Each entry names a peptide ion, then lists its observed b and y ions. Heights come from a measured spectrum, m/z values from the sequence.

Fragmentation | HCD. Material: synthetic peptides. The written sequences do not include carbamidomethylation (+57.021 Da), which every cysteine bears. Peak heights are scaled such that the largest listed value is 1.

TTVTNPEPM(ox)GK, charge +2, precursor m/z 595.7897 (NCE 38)
  448.222	1.000 = y4
  674.318	0.410 = y6
  203.103	0.270 = b2
  204.134	0.080 = y2
  788.361	0.080 = y7
  889.408	0.080 = y8
  351.170	0.060 = y3
  337.663	0.050 = y6^2
  147.113	0.040 = y1
  302.171	0.030 = b3
  403.219	0.030 = b4
  577.265	0.030 = y5
  988.477	0.020 = y9

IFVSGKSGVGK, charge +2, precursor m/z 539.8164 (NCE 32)
  719.405	1.000 = y8
  818.473	0.950 = y9
  261.160	0.840 = b2
  483.274	0.400 = y10^2
  409.740	0.310 = y9^2
  632.373	0.240 = y7
  965.541	0.190 = y10
  447.260	0.160 = b4
  360.208	0.140 = b7^2
  204.134	0.090 = y2
  575.351	0.040 = y6
  147.113	0.030 = y1
  875.499	0.020 = b9
  303.203	0.010 = y3
  316.692	0.010 = b6^2
  504.282	0.010 = b5

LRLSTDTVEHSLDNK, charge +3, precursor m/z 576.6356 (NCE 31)
  734.376	1.000 = b13^2
  261.156	0.690 = y2
  686.383	0.490 = b6
  1015.542	0.460 = b9
  787.431	0.430 = b7
  576.299	0.400 = y5
  576.804	0.360 = b10^2
  713.358	0.280 = y6
  620.320	0.260 = b11^2
  886.499	0.250 = b8
  357.182	0.200 = y6^2
  842.400	0.190 = y7
  147.113	0.150 = y1
  791.397	0.130 = b14^2
  394.219	0.100 = b7^2
  521.762	0.100 = y9^2
  489.267	0.090 = y4
  421.704	0.080 = y7^2
  376.183	0.060 = y3
  676.862	0.060 = b12^2
  471.238	0.050 = y8^2
  270.192	0.040 = b2
  941.469	0.040 = y8
  343.695	0.030 = b6^2
  470.309	0.030 = b4
  729.857	0.030 = y13^2
  1152.601	0.020 = b10
  383.277	0.010 = b3
  443.753	0.010 = b8^2

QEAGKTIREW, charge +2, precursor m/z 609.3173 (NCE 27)
  704.373	1.000 = y5
  960.526	0.980 = y8
  480.767	0.620 = y8^2
  889.489	0.540 = y7
  258.108	0.380 = b2
  603.325	0.290 = y4
  507.272	0.260 = b9^2
  490.241	0.250 = y3
  545.288	0.190 = y9^2
  329.146	0.180 = b3
  832.468	0.150 = y6
  445.248	0.100 = y7^2
  205.097	0.080 = y1
  416.737	0.070 = y6^2
  1089.569	0.060 = y9
  442.751	0.050 = b8^2
  514.262	0.050 = b5
  386.167	0.040 = b4
  334.140	0.030 = y2
  615.310	0.020 = b6
  728.394	0.020 = b7
  884.495	0.020 = b8

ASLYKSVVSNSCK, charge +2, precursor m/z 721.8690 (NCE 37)
  880.419	1.000 = y8
  595.250	0.630 = y5
  694.319	0.460 = y6
  1008.514	0.410 = y9
  307.143	0.370 = y2
  394.175	0.320 = y3
  793.387	0.240 = y7
  508.218	0.190 = y4
  272.160	0.180 = b3
  1171.578	0.160 = y10
  147.113	0.140 = y1
  504.761	0.130 = y9^2
  650.351	0.110 = b6
  159.076	0.100 = b2
  435.224	0.090 = b4
  749.419	0.060 = b7
  586.292	0.050 = y10^2
  848.488	0.050 = b8
  686.350	0.020 = y12^2
  563.319	0.010 = b5
  642.834	0.010 = y11^2

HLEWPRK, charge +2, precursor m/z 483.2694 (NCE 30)
  715.389	1.000 = y5
  251.150	0.650 = b2
  828.473	0.620 = y6
  586.346	0.330 = y4
  400.267	0.130 = y3
  410.217	0.090 = b6^2
  380.193	0.080 = b3
  414.740	0.040 = y6^2
  147.113	0.030 = y1
  566.272	0.030 = b4

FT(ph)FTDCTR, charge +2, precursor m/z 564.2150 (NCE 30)
  652.272	1.000 = y5
  799.340	0.750 = y6
  551.224	0.390 = y4
  436.197	0.240 = y3
  329.090	0.110 = b2
  175.119	0.090 = y1
  276.167	0.030 = y2
  400.174	0.030 = y6^2
  980.354	0.030 = y7

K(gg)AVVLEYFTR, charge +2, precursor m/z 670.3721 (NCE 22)
  1026.562	1.000 = y8
  927.493	0.990 = y7
  413.251	0.900 = b3
  828.425	0.690 = y6
  314.182	0.500 = b2
  512.319	0.480 = b4
  715.341	0.330 = y5
  586.298	0.240 = y4
  625.403	0.240 = b5
  754.446	0.200 = b6
  1097.599	0.130 = y9
  423.235	0.110 = y3
  1064.578	0.080 = b8
  917.509	0.070 = b7
  175.119	0.060 = y1
  276.167	0.050 = y2

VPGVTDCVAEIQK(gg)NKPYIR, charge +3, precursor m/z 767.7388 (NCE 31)
  974.999	1.000 = y15^2
  1053.044	0.978 = y17^2
  548.319	0.674 = y4
  254.150	0.456 = b3
  866.962	0.391 = y13^2
  924.475	0.391 = y14^2
  1101.570	0.370 = y18^2
  737.412	0.326 = y11^2
  1024.533	0.304 = y16^2
  790.457	0.261 = y6
  175.119	0.217 = y1
  1160.653	0.217 = y8
  1032.595	0.196 = y7
  786.946	0.174 = y12^2
  197.128	0.152 = b2
  637.372	0.152 = y9^2
  516.801	0.130 = y7^2
  353.218	0.109 = b4
  676.414	0.109 = y5
  1028.472	0.109 = b10
  1273.738	0.109 = y9
  701.894	0.087 = y10^2
  569.293	0.065 = b6
  580.830	0.065 = y8^2

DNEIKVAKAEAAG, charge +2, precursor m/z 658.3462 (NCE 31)
  359.120	1.000 = b3
  230.077	0.470 = b2
  844.489	0.330 = y9
  716.394	0.230 = y8
  472.204	0.200 = b4
  617.325	0.200 = y7
  600.833	0.190 = y12^2
  585.312	0.170 = b11^2
  699.367	0.160 = b6
  770.404	0.140 = b7
  549.793	0.130 = b10^2
  620.830	0.120 = b12^2
  546.288	0.100 = y6
  218.114	0.090 = y3
  957.573	0.090 = y10
  147.076	0.080 = y2
  479.290	0.060 = y10^2
  485.272	0.060 = b9^2
  969.536	0.050 = b9
  543.811	0.040 = y11^2
  1098.579	0.040 = b10
  347.156	0.030 = y4
  418.193	0.030 = y5
  422.748	0.030 = y9^2
  898.499	0.030 = b8
  600.299	0.020 = b5
  1086.615	0.020 = y11

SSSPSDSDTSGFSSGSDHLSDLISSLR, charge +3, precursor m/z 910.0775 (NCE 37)
  890.494	1.000 = y8
  688.435	0.580 = y6
  1003.578	0.580 = y9
  175.119	0.500 = y1
  1140.637	0.400 = y10
  462.267	0.390 = y4
  932.955	0.290 = y18^2
  1399.718	0.260 = y13
  803.462	0.240 = y7
  1185.538	0.240 = y23^2
  889.439	0.230 = y17^2
  1255.664	0.230 = y11
  983.479	0.210 = y19^2
  743.878	0.130 = y14^2
  1084.509	0.130 = y21^2
  787.394	0.120 = y15^2
  575.351	0.110 = y5
  860.929	0.110 = y16^2
  175.071	0.090 = b2
  1573.782	0.090 = y15
  700.362	0.080 = y13^2
  1486.750	0.080 = y14
  1342.696	0.070 = y12
  375.235	0.060 = y3

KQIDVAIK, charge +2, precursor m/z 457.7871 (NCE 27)
  786.472	1.000 = y7
  147.113	0.948 = y1
  658.413	0.948 = y6
  655.377	0.562 = b6
  430.302	0.491 = y4
  768.461	0.404 = b7
  260.197	0.333 = y2
  545.329	0.281 = y5
  485.272	0.263 = b4
  331.234	0.211 = y3
  584.340	0.175 = b5
  257.161	0.123 = b2
  384.734	0.105 = b7^2
  370.245	0.088 = b3
  328.192	0.070 = b6^2
  393.740	0.035 = y7^2

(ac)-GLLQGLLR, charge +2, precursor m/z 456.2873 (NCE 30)
  586.367	1.000 = y5
  458.309	0.730 = y4
  213.123	0.330 = b2
  699.451	0.280 = y6
  326.207	0.190 = b3
  175.119	0.100 = y1
  350.229	0.100 = y6^2
  288.203	0.090 = y2
  511.287	0.070 = b5
  401.287	0.040 = y3
  293.687	0.030 = y5^2
  454.266	0.010 = b4